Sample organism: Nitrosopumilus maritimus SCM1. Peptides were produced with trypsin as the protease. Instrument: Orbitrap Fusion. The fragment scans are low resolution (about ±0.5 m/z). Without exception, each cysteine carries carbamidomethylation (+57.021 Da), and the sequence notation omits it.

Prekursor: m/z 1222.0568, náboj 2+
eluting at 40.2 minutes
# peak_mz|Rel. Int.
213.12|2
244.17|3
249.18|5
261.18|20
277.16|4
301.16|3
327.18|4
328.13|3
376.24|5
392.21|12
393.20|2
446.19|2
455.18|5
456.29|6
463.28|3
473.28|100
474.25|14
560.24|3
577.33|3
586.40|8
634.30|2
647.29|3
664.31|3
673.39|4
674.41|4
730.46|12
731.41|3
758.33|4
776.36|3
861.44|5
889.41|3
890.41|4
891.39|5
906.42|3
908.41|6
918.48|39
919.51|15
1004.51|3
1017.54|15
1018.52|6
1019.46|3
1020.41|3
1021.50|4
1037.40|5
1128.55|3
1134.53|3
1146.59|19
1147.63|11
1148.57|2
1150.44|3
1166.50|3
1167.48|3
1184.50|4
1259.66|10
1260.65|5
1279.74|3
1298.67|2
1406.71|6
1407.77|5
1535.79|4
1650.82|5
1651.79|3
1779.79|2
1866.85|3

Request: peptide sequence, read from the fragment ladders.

Given a precursor m/z of 1222.0568 and a charge of 2+, the neutral mass equals 2442.099 Da.

y ladder, starting at 19.018 for water plus a proton, read from the C-terminus:
y2 261.18: +242.16 = a gap that could be E + L/I, or K/Q + N
y3 376.24: +115.06 = D
y4 473.28: +97.04 = P
y5 586.40: +113.12 = L/I
y6 673.39: +86.99 = S
y7 730.46: +57.07 = G
y8 861.44: +130.98 = M
y9 918.48: +57.04 = G
y10 1017.54: +99.06 = V
y11 1146.59: +129.05 = E
y12 1259.66: +113.07 = L/I
y13 1406.71: +147.05 = F
y14 1535.79: +129.08 = E
y15 1650.82: +115.03 = D
y16 1779.79: +128.97 = E
y17 1866.85: +87.06 = S
Mass difference, last y ion to MH+: 576.26 = an unread stretch

b series, N-terminal end first, starting from the mass of a proton (1.007):
b2 277.16: +276.15 = a gap that could be E + F, or E + M(+15.99), or L/I + Y
b3 392.21: +115.05 = D
b4 463.28: +71.07 = A
b5 577.33: +114.05 = N
b6 664.31: +86.98 = S
b8 908.41: +244.10 = a gap that could be D + E, or F + P, or L/I + M, or M(+15.99) + P
b9 1037.40: +128.99 = E
b10 1184.50: +147.10 = F

Combined: (276.15 Da)DANSEDEFLEVGMGSLPD(242.16 Da). These steps give only the mass of each gap. Read L as L or I.

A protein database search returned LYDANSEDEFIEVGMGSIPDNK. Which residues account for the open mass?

The gap of 276.15 is LY, calculated 276.147.
The gap of 242.16 is NK, calculated 242.138.
Calculated mass 2442.090 Da; observed 2442.099 Da.

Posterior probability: 0.99
Ions assigned: y2-NH3 = 244.17, a2 = 249.18, y2 = 261.18, b2 = 277.16, y3 = 376.24, b3 = 392.21, b3 isotope = 393.20, b4-NH3 = 446.19, y4-H2O = 455.18, y4-NH3 = 456.29, b4 = 463.28, y4 = 473.28, y4 isotope = 474.25, b5-NH3 = 560.24, b5 = 577.33, y5 = 586.40, b6-NH3 = 647.29, b6 = 664.31, y6 = 673.39, y7 = 730.46, y7 isotope = 731.41, b7-NH3 = 776.36, y8 = 861.44, b8-NH3 = 891.39, b8 = 908.41, y9 = 918.48, y9 isotope = 919.51, y10 = 1017.54, y10 isotope = 1018.52, b9 = 1037.40, y11-H2O = 1128.55, y11 = 1146.59, y11 isotope = 1147.63, b10-H2O = 1166.50, b10-NH3 = 1167.48, b10 = 1184.50, y12 = 1259.66, y12 isotope = 1260.65, y13 = 1406.71, y13 isotope = 1407.77, y14 = 1535.79, y15 = 1650.82, y15 isotope = 1651.79, y16 = 1779.79, y17 = 1866.85